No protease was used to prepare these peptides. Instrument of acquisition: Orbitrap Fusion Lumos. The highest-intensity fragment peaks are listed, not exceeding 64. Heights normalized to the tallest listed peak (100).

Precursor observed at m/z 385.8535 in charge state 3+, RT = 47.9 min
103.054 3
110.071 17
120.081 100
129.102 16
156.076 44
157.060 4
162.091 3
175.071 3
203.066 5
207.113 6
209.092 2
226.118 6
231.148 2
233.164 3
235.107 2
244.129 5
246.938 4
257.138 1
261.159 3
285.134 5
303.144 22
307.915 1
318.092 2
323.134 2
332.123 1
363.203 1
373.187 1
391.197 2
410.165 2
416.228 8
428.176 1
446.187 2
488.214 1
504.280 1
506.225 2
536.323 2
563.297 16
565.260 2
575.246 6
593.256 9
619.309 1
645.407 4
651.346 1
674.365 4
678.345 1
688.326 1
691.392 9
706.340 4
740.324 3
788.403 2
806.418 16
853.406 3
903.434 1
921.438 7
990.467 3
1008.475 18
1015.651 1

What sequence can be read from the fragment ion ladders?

Given a precursor m/z of 385.8535 and a charge of 3+, the neutral mass equals 1154.539 Da.

y ladder (C-terminus first), start = water + proton (19.018):
y1 156.076: +137.058 = H
y2 303.144: +147.068 = F
y3 416.228: +113.084 = L/I
y4 563.297: +147.069 = F
y5 691.392: +128.095 = K
y6 806.418: +115.026 = D
y7 921.438: +115.020 = D
y8 1008.475: +87.037 = S
Going from the last y ion to the whole peptide (MH+): 147.07 = F

The b series is read from the N-terminus and starts from a proton (1.007):
b2 235.107: +234.100 = tentatively A + Y, or F + S, or H + P, order unknown
b ion 593.256: +358.149 = a gap, not read here
b ion 740.324: +147.068 = F
b ion 853.406: +113.082 = L/I
From: last b ion; to: whole peptide (MH+ - H2O); difference: 284.13 = tentatively F + H, order unknown

The peptide comes out as FSDDKFIFH, calculated mass 1154.540 Da. The masses do not tell L from I, so that choice is not read from the ladders.

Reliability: near certain
Assigned peaks: 120.081 (imm. F); 156.076 (y1); 303.144 (y2); 1008.475 (y8); 110.071 (imm. H); 563.297 (y4); 806.418 (y6); 593.256 (b5); 691.392 (y5); 416.228 (y3); 921.438 (y7); 575.246 (b5-H2O); 207.113 (a2); 203.066 (internal SD); 285.134 (y2-H2O); 244.129 (internal DK); 674.365 (y5-NH3); 853.406 (b7); 233.164 (internal FI-CO); 740.324 (b6); 175.071 (internal SD-CO); 990.467 (y8-H2O); 261.159 (internal FI); 506.225 (internal DDKF); 788.403 (y6-H2O); 536.323 (internal KFIF); 446.187 (internal SDDK); 318.092 (internal SDD); 565.260 (a5); 391.197 (internal DKF); 235.107 (b2); 504.280 (internal DKFI); 903.434 (y7-H2O); 332.123 (b3-H2O)